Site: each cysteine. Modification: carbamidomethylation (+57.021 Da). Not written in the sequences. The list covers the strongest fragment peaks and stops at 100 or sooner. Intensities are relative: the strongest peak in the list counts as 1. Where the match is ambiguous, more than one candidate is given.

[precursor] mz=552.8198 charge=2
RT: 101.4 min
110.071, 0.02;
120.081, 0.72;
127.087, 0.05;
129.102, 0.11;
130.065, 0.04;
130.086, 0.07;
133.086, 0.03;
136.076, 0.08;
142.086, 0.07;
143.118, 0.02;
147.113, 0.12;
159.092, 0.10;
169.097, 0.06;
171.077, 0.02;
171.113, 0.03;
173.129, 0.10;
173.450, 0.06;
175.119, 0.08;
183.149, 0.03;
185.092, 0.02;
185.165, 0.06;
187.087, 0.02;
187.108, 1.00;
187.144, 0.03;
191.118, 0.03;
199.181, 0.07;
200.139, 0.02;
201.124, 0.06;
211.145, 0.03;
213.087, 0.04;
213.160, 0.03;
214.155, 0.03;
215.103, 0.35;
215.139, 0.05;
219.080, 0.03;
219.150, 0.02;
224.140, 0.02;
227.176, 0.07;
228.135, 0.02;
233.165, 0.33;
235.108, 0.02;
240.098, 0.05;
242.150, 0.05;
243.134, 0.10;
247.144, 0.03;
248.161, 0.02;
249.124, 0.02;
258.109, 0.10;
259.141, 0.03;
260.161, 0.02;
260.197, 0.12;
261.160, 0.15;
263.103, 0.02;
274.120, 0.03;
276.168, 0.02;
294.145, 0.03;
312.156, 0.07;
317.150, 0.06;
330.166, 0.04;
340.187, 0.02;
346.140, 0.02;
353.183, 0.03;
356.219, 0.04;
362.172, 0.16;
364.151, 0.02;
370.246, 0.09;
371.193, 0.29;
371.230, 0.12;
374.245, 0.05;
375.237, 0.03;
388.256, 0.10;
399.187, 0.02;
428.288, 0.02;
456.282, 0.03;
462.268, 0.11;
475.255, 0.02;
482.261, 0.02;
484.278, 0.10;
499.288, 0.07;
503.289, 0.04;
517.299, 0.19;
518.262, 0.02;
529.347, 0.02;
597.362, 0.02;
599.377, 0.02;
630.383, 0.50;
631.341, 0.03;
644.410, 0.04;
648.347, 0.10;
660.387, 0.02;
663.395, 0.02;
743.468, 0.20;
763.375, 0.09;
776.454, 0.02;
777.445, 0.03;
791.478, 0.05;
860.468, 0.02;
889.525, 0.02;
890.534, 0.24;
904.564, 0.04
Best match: DVFILEQIK, probability 99%
Precursor error: +2.2 ppm
Matched intensity: 71%
Bonds covered: 7 of 8
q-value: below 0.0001
Protein's organism: Fusobacterium nucleatum
Neutral mass: 1103.625 Da
Peak identities:
120.081	immonium F
129.102	y1-18
130.086	y1-17
147.113	y1
187.108	a2
199.181	internal IL-28
214.155	internal QI-28
215.103	b2
215.139	internal LE-28
219.150	internal VF-28
227.176	internal IL
233.165	internal FI-28
240.098	internal EQ-18
242.150	internal QI
243.134	internal LE
247.144	internal VF
258.109	internal EQ
260.197	y2
261.160	internal FI
353.183	internal LEQ-18
356.219	internal ILE
362.172	b3
370.246	y3-18
371.193	internal LEQ
371.230	y3-17
374.245	internal FIL
388.256	y3
475.255	b4
484.278	internal ILEQ
499.288	y4-18
503.289	internal FILE
517.299	y4
630.383	y5
743.468	y6
890.534	y7

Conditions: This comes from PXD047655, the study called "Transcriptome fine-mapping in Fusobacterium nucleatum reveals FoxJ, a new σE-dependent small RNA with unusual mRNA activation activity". The sample originates from Fusobacterium nucleatum subsp. nucleatum ATCC 23726. Conditions of this sample: strain: ATCC 23726; material: cells; genome: NZ_CP028109.1. The protein sample was treated with trypsin for digestion. Instrument = Orbitrap Fusion; fragmentation = HCD.